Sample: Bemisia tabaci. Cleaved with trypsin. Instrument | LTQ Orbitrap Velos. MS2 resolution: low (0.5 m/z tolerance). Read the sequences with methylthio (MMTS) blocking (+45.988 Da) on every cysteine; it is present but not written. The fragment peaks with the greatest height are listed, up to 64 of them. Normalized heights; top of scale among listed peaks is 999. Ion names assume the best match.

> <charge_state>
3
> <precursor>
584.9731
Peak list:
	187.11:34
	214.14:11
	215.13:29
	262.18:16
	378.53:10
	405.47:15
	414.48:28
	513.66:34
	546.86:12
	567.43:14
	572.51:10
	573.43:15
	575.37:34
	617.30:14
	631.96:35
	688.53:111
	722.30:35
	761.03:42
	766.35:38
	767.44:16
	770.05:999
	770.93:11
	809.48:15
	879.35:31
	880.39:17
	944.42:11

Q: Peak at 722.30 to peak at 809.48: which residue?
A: The two peaks differ by 87.18; this matches serine (S), residue mass 87.03.

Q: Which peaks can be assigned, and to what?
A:
y13^2	770.05
y12^2	688.53
y13-18^2	761.03
y6	722.30
y11^2	631.96
y13^3	513.66
a2	187.11
y5	575.37
b2	215.13
y7	809.48

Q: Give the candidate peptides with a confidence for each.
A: DVYIKPDLSFDEALK
Confidence: 99%

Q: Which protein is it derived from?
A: DJ-1/PfpI domain-containing protein (BEMITA_LOCUS9286, A0A9P0AGB1), residues 67 to 81 (not unique: other genes encoding it, 1).